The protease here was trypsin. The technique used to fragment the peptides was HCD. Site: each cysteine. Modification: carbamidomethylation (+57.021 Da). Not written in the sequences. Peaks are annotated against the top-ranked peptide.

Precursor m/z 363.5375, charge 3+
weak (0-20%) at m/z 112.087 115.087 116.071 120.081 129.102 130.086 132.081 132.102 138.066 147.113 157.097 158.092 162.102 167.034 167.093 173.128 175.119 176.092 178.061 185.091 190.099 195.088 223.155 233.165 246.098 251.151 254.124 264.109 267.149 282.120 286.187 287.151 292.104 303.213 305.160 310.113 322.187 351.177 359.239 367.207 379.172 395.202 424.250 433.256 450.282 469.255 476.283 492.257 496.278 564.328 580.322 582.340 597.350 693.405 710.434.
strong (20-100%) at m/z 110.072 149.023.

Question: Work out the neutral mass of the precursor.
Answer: 1087.591 Da [(m/z − 1.00728) × 3].

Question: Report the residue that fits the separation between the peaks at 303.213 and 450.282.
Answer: Delta = 147.069; match: phenylalanine (F) (residue mass 147.068).

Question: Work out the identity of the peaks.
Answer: H immonium = 110.072, R-NH3 immonium = 112.087, F immonium = 120.081, y1-H2O = 129.102, y1-NH3 = 130.086, y1 = 147.113, a2 = 157.097, b2 = 185.091, internal SGH-H2O = 264.109, internal SGH = 282.120, y2-NH3 = 286.187, y2 = 303.213, a4 = 351.177, b4 = 379.172, internal SGHL = 395.202, y6++ = 424.250, y3-NH3 = 433.256, y3 = 450.282, b5 = 492.257, y8++ = 496.278, internal LFFR = 564.328, y4-NH3 = 580.322, y4 = 597.350, y5-NH3 = 693.405, y5 = 710.434

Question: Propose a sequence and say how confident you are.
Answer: {"PSGHLFFRK": "99%"}

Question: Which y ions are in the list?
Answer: y1, y2, y3, y4, y5, y6 and y8.

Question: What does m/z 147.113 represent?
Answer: It is y1 at m/z 147.113: the last residue (K), charge 1+.

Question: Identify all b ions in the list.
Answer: b2, b4 and b5.